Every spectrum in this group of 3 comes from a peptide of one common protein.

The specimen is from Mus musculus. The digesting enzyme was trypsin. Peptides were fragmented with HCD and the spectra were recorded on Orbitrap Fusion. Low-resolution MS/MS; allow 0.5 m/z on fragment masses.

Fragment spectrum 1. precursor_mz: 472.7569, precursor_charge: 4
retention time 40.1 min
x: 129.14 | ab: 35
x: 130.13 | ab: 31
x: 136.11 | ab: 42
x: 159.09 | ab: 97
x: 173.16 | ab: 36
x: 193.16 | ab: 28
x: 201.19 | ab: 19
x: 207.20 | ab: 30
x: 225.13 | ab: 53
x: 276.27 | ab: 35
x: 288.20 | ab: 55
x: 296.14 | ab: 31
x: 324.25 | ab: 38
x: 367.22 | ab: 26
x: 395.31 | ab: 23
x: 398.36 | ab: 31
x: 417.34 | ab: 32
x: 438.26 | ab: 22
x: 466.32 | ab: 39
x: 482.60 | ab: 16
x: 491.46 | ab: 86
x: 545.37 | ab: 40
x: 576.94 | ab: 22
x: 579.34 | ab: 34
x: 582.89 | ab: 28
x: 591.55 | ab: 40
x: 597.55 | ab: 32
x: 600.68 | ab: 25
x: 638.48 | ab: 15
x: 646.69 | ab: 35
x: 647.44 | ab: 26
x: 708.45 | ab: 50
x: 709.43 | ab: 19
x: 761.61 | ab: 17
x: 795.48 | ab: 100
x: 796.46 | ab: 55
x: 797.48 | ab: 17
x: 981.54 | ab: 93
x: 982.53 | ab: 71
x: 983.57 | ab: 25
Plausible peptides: {"AASHVLQTVWSYKELR": "near certain"}
Interpreted peaks: 136.11 [Imm-Y], 159.09 [Imm-W], 288.20 [y2], 367.22 [b4], 398.36 [y6 2+], 417.34 [y3], 438.26 [a5], 466.32 [b5], 491.46 [y7 2+ or b13 3+], 545.37 [y4], 579.34 [b6], 591.55 [y9 2+], 600.68 [y15-H2O 3+ or y15-NH3 3+], 708.45 [y5], 709.43 [y5 isotope], 761.61 [y12 2+], 795.48 [y6], 796.46 [y6 isotope], 981.54 [y7], 982.53 [y7 isotope]

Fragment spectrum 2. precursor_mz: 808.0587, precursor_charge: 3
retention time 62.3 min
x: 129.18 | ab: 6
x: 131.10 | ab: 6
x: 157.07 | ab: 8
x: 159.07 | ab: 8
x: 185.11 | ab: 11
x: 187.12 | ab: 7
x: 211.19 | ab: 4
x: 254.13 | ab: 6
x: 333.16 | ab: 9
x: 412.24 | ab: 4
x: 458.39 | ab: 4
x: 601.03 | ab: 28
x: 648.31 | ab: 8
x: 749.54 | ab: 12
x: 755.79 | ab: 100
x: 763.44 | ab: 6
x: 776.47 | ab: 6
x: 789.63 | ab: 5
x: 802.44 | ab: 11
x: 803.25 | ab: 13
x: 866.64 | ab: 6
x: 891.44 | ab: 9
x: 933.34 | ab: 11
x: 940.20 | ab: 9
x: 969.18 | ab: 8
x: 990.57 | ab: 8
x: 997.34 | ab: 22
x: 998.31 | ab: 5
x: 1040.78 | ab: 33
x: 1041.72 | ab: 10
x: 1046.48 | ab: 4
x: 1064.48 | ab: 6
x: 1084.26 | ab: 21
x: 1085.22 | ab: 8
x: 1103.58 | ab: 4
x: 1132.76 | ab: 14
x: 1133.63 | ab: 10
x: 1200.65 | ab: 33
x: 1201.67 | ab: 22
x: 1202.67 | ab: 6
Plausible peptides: {"GTPSSGGFDDSTLPLVDKSLDGEK": "near certain"}
Interpreted peaks: 129.18 [y1-H2O], 131.10 [a2], 159.07 [b2], 333.16 [y3], 412.24 [b5-H2O], 601.03 [y11 2+], 648.31 [y6], 755.79 [y22 3+], 776.47 [y7], 802.44 [p-H2O 3+], 866.64 [y16 2+], 891.44 [y8], 940.20 [y17 2+], 990.57 [y9], 997.34 [y19 2+], 1040.78 [y20 2+], 1084.26 [y21 2+], 1103.58 [y10], 1132.76 [y22 2+], 1200.65 [y11], 1201.67 [y11 isotope]

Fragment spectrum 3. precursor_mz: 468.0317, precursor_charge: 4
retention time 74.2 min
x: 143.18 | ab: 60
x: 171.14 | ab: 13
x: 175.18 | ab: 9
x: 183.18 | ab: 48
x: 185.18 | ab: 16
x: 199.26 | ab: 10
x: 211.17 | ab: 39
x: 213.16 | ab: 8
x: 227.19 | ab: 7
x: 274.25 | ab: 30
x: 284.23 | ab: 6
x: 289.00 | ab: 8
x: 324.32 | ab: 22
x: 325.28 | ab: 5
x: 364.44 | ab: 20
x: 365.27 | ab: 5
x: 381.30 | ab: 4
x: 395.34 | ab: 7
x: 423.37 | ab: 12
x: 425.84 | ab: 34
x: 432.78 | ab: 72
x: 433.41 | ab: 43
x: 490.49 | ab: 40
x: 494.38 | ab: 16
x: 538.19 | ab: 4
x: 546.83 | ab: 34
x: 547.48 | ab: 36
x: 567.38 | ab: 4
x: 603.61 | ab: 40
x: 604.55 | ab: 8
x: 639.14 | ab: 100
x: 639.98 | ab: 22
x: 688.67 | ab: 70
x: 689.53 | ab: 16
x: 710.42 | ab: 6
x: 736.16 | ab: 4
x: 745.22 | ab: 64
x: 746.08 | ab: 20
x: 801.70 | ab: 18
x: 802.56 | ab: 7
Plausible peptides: {"GLPLLVALLDHPRAEVR": "near certain"}
Interpreted peaks: 143.18 [a2], 171.14 [b2], 175.18 [y1], 274.25 [y2], 364.44 [y6 2+], 381.30 [b4], 432.78 [y7 2+], 490.49 [y8 2+], 494.38 [b5], 546.83 [y9 2+], 567.38 [y15 3+], 603.61 [y10 2+], 639.14 [y11 2+], 688.67 [y12 2+], 710.42 [y6-NH3], 736.16 [y13-H2O 2+], 745.22 [y13 2+], 801.70 [y14 2+]

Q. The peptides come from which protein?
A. Splicing regulator ARVCF (Arvcf, P98203).

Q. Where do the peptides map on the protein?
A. GLPLLVALLDHPRAEVR (403-419), AASHVLQTVWSYKELR (822-837), GTPSSGGFDDSTLPLVDKSLDGEK (861-884).

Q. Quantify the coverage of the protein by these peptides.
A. Of the 962 residues in the protein, the peptides cover 57, or 6%.